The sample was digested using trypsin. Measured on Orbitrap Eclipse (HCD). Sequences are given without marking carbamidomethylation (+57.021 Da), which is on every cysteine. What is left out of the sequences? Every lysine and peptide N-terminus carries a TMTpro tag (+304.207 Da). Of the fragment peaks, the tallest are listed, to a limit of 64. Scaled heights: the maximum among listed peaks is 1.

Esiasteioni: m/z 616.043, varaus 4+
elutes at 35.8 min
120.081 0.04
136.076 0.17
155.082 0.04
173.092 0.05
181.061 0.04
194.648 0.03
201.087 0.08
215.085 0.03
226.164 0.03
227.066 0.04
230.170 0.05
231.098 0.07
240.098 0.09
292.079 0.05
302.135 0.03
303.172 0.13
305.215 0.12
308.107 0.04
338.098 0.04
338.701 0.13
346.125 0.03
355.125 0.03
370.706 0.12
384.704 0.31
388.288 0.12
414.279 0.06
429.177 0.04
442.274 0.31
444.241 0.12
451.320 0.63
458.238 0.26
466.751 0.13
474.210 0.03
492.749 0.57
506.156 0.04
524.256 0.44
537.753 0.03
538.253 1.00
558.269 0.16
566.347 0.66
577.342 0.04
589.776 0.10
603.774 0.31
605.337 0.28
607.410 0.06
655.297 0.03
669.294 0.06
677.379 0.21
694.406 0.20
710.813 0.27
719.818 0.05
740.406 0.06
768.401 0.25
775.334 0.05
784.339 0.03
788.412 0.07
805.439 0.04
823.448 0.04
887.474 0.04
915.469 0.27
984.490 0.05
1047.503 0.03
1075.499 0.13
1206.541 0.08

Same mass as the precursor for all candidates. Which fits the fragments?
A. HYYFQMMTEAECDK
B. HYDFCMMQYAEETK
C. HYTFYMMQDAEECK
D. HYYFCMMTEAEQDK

Choice D (HYYFCMMTEAEQDK). Matched b and y ion counts: 10 for A, 5 for B, 7 for C and 19 for D.

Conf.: 0.99
Peaks accounted for: 120.081 (imm(F)), 136.076 (imm(Y)), 173.092 (internal-EA-CO), 201.087 (internal-EA), 226.164 (y1(2+)), 231.098 (internal-TE), 292.079 (internal-CM), 302.135 (internal-TEA), 303.172 (b2(2+)), 305.215 (cleaved tag), 308.107 (internal-FC), 338.701 (y3-H2O(2+)), 384.704 (b3(2+)), 414.279 (a1), 442.274 (b1), 451.320 (y1), 458.238 (b4(2+)), 538.253 (b5(2+)), 566.347 (y2), 577.342 (a2), 603.774 (b6(2+)), 605.337 (b2), 669.294 (b7(2+)), 677.379 (y3-NH3), 694.406 (y3), 710.813 (b8-H2O(2+)), 719.818 (b8(2+)), 740.406 (a3), 768.401 (b3), 775.334 (b9-H2O(2+)), 784.339 (b9(2+)), 805.439 (y4-H2O), 823.448 (y4), 887.474 (a4), 915.469 (b4), 1047.503 (a5), 1075.499 (b5), 1206.541 (b6)